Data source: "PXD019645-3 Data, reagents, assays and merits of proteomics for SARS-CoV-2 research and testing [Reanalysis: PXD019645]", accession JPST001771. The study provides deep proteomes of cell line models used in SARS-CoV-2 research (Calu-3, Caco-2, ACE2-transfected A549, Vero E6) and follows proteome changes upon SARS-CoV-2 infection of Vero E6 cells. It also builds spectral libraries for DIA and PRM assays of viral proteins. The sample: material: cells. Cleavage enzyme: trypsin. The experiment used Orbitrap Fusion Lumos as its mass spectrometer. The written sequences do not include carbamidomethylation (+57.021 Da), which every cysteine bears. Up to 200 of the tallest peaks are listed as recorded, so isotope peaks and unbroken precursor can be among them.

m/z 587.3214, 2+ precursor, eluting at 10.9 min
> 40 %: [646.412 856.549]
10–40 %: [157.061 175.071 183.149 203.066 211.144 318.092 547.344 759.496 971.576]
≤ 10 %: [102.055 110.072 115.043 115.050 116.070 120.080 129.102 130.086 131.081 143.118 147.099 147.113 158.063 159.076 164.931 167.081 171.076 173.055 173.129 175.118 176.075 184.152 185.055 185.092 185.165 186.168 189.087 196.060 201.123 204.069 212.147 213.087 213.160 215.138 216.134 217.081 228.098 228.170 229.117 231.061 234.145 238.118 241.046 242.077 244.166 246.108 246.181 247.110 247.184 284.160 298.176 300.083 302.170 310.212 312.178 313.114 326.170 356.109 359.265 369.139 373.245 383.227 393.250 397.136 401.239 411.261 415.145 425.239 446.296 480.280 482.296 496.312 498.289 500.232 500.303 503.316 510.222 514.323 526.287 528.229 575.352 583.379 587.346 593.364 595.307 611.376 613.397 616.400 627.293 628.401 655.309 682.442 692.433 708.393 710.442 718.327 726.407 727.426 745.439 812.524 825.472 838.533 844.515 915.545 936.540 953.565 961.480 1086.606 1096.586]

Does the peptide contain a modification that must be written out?
No, nothing to report.

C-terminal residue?
K = lysine.

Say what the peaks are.
- 147.113: y1
- 246.181: y2
- 359.265: y3
- 446.296: y4
- 547.344: y5
- 646.412: y6
- 759.496: y7
- 856.549: y8
- 971.576: y9
- 1086.606: y10
- 203.066: b2
- 318.092: b3
- 415.145: b4
- 528.229: b5
- 627.293: b6
- 129.102: y1-H2O
- 130.086: y1-NH3
- 228.170: y2-H2O
- 628.401: y6-H2O
- 838.533: y8-H2O
- 953.565: y9-H2O
- 185.055: b2-H2O
- 300.083: b3-H2O
- 397.136: b4-H2O
- 510.222: b5-H2O
- 175.071: a2
- 500.232: a5
- 171.076: internal-TS-H2O
- 173.129: internal-VT-CO
- 183.149: internal-PI-CO
- 185.092: internal-DP-CO
- 185.165: internal-IV-CO
- 189.087: internal-TS
- 201.123: internal-VT
- 211.144: internal-PI
- 213.087: internal-DP
- 213.160: internal-IV
- 231.061: internal-DD
- 284.160: internal-TSL-H2O
- 302.170: internal-TSL
- 310.212: internal-PIV
- 326.170: internal-DPI
- 401.239: internal-IVTS
- 411.261: internal-PIVT
- 425.239: internal-DPIV
- 498.289: internal-PIVTS
- 611.376: internal-PIVTSL
- 176.075: a2 iso1
- 184.152: internal-PI-CO iso1
- 186.168: internal-IV-CO iso1
- 204.069: b2 iso1
- 212.147: internal-PI iso1
- 247.184: y2 iso1

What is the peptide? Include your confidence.
* SDDPIVTSLVK, probability 99%

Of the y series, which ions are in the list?
y1, y2, y3, y4, y5, y6, y7, y8, y9 and y10.

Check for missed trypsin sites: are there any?
The peptide contains none.

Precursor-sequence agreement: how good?
By calculation the m/z is 587.3217, which means an error of -0.5 ppm.